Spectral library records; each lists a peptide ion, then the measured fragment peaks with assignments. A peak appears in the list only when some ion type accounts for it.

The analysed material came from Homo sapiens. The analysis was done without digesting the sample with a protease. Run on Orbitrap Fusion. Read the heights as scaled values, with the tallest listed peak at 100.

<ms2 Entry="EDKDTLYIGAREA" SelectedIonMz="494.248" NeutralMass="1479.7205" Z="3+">
<m_z>136.076 285.166 308.673 355.161 358.171 375.199 446.235 458.262 470.187 488.197 503.257 571.235 589.245 616.341 684.317 702.329 779.405 837.400 847.378 865.393</m_z>
<ab>28 1 2 2 3 2 4 1 8 3 100 7 4 46 8 12 18 1 8 10</ab>
<assignment>"immonium Y" "int(GAR)" "y6++" "b3-H2O+" "y3-NH3+" "y3+" "y4+" "int(KDTL)" "b4-H2O+" "b4+" "y5+" "b5-H2O+" "b5+" "y6+" "b6-H2O+" "b6+" "y7+" "a7+" "b7-H2O+" "b7+"</assignment>
</ms2>
Probability correct: 99%

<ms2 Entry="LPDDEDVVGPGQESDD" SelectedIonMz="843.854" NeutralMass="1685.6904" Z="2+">
<m_z>155.081 175.071 203.066 213.087 231.061 249.072 283.140 328.114 336.104 340.162 412.183 441.198 457.156 459.173 465.147 570.241 572.184 575.196 593.207 614.241 667.257 671.255 685.268 729.271 730.253 747.280 756.342 766.327 784.337 786.290 787.278 804.302 855.411 865.395 883.405 903.370 912.429 922.413 940.426 1222.559</m_z>
<ab>3 3 10 3 3 9 11 11 5 15 7 4 25 3 3 5 44 3 3 8 10 46 30 5 4 41 26 8 33 9 6 100 14 5 28 15 5 3 13 4</ab>
<assignment>"int(GP)" "int(SD-CO)" "int(SD)" "int(PD)" "y2-H2O+" "y2+" "int(PGQ)" "int(PDD)" "y3+" "int(GPGQ)" "int(PGQE)" "b4+" "int(PDDE)" "int(DEDV)" "y4+" "b5+" "int(PDDED)" "y5-H2O+" "y5+" "int(PGQESD)" "b6-H2O+" "int(PDDEDV)" "b6+" "y7-H2O+" "y7-NH3+" "y7+" "a7+" "b7-H2O+" "b7+" "y8-H2O+" "y8-NH3+" "y8+" "a8+" "b8-H2O+" "b8+" "y9+" "a9+" "b9-H2O+" "b9+" "b12+"</assignment>
</ms2>
Probability correct: 99%